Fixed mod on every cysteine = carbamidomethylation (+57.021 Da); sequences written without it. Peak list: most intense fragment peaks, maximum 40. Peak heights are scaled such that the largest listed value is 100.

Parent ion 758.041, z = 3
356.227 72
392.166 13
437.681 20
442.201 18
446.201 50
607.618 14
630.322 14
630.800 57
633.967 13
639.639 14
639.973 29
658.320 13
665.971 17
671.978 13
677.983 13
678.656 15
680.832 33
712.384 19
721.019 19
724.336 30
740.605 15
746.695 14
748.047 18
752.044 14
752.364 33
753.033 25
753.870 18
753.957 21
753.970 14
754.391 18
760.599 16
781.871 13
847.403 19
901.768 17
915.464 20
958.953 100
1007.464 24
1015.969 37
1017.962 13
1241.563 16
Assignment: LKNPQEGFVPLGTPHQHGCR
Assignment confidence: strong
Other candidates: nothing close
Matched intensity: 46% | Cleavages seen: 5 of 19 | Measured neutral mass: 2271.101 Da | Order not shown by the fragments: L1-K2, P4-E6, G7-T13, P14-H17, G18-R20
What each peak is:
356.227: b3
392.166: y3
437.681: y7-NH3++
446.201: y7++
639.639: y17+++
639.973: y17+++ iso1
752.044: precursor-H2O+++
752.364: precursor-NH3+++
781.871: y14++
958.953: y17++
1007.464: y18-NH3++
1015.969: y18++
1241.563: y11-H2O

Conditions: Recorded for this sample: organism: Macaca fascicularis; material: sperm. Proteins were digested with trypsin. Recorded on timsTOF Pro.